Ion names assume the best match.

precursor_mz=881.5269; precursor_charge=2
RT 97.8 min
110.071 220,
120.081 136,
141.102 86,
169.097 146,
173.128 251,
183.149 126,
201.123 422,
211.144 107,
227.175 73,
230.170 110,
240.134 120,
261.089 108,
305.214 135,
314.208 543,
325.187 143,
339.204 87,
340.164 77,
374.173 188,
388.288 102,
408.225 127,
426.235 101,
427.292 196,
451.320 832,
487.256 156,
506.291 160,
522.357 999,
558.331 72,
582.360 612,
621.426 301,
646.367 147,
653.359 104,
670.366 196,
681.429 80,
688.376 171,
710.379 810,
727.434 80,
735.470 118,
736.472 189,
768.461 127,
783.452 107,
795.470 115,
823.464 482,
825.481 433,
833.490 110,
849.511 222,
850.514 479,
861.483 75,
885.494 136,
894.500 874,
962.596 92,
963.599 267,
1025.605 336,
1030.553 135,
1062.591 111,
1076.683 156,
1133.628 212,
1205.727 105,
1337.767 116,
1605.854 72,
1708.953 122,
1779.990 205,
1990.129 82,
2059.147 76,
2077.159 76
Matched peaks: y1 +K[TMTpro] 451.320; y2 +A 522.357; y3 +V 621.426; y4 +N 735.470; y5 +N 849.511; y6 +I 962.596; b2 +TV 201.123; b3 +L 314.208; b4 +I 427.292; b5 +M 558.331; a2 173.128; internal IME 374.173; internal LIME 487.256; whole tag 305.214
Potential peptides:
#1 TVLIMELINNVAK[TMTpro]: confident, 99%
Mass error: -0.1 ppm
Backbone bonds with an ion: 10 of 12
Observed mass: 1761.039 Da

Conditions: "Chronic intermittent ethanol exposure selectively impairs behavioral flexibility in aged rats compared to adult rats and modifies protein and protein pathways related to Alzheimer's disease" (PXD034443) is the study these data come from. In terms of species, the sample is from Rattus norvegicus. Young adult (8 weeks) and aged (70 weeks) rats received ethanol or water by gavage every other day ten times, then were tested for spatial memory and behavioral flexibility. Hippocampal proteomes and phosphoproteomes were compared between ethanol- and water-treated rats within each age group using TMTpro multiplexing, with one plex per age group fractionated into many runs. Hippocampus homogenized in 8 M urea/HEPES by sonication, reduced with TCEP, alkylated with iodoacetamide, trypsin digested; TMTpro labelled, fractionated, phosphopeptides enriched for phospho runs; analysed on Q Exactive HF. Sample details: material: hippocampus; time: young adult (8 weeks old at start); tmt mix: ethanol gavage and water gavage rats; fraction: 16. The digest was prepared with trypsin. Note that the instrument was Q Exactive HF.